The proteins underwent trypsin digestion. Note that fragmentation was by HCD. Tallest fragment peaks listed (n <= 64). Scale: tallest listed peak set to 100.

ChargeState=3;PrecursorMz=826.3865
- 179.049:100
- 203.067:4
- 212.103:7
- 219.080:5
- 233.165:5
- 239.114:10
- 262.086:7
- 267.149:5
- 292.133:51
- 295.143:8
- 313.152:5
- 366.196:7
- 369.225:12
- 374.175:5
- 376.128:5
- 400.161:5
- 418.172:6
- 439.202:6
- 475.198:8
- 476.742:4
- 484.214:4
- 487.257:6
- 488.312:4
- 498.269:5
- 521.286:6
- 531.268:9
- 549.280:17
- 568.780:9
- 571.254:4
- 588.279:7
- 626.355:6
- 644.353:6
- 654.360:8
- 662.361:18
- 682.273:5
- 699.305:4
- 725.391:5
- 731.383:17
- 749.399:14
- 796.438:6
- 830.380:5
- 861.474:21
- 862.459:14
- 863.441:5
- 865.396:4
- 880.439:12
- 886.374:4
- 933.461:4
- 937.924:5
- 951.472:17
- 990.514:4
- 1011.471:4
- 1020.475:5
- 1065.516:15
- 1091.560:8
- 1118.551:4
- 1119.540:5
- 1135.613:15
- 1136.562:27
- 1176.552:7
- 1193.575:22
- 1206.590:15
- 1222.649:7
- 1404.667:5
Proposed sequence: HTGPGVLSMANAGPNTNGSQFFLC(+57.02)
Match confidence: 99%
Competing matches: n/a
Precursor error: +4.6 ppm; Matched intensity: 65%; Backbone bonds with an ion: 13 of 23; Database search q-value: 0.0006; Precursor neutral mass: 2476.138 Da; Order taken from the database: H1-T2, G3-V6, P14-N15, T16-F21
Peak labels: {"179.05": "y1", "292.13": "y2", "439.20": "y3", "239.11": "b2", "549.28": "b6", "662.36": "b7", "749.40": "b8", "880.44": "b9", "951.47": "b10", "1065.52": "b11", "1136.56": "b12", "568.78": "b12^2", "1193.58": "b13", "1404.67": "b15", "531.27": "b6-H2O", "644.35": "b7-H2O", "731.38": "b8-H2O", "366.20": "b8-H2O^2", "933.46": "b10-H2O", "1118.55": "b12-H2O", "1176.55": "b13-NH3", "830.38": "b18-NH3^2", "937.92": "b20-NH3^2", "1011.47": "b21-NH3^2", "521.29": "a6", "212.10": "internal-PN", "219.08": "internal-SM", "267.15": "internal-FF-CO", "295.14": "internal-FF", "313.15": "internal-PNT", "484.21": "internal-PNTNG"}